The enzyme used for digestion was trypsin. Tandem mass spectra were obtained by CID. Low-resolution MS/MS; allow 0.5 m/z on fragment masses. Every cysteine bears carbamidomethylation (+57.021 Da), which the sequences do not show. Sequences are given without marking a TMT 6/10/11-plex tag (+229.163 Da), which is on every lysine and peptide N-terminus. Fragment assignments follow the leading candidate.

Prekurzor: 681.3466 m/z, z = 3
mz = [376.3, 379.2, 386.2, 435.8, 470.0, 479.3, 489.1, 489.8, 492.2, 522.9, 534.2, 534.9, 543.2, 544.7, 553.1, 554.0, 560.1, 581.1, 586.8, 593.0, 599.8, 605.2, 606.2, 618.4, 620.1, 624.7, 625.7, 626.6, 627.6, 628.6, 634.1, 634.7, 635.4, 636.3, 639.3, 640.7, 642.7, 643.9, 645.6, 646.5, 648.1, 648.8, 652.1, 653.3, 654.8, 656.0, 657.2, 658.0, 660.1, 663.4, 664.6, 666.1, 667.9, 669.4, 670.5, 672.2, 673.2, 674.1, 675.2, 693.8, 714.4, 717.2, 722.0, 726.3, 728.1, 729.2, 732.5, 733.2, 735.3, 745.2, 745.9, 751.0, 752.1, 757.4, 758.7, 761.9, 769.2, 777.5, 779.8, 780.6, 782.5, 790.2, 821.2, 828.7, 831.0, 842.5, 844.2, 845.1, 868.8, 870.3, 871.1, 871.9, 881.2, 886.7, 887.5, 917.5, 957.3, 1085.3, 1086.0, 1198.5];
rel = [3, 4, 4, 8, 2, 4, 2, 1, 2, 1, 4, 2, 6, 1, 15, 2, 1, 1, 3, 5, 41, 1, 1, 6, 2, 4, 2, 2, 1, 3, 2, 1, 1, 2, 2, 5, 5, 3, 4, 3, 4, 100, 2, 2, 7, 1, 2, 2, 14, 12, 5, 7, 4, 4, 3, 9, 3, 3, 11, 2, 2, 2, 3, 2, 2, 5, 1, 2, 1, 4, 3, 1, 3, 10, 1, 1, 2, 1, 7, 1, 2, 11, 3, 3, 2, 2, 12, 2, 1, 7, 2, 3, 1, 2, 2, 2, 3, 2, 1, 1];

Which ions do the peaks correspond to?
- 386.2: y3+
- 553.1: y4+
- 844.2: y6+
- 586.8: y9++
- 757.4: b5+
- 870.3: b6+
- 435.8: b6++
- 599.8: b9++
- 790.2: y13-H2O++
- 672.2: b10-H2O++
- 779.8: b12-H3PO4++
- 648.8: parent-H3PO4+++
- 675.2: parent-H2O+++
- 554.0: y4+ iso1
- 845.1: y6+ iso1
- 871.1: b6+ iso1

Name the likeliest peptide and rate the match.
TNQAILSQLYQS(ph)PNR [secure, 98%]

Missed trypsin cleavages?
There are none.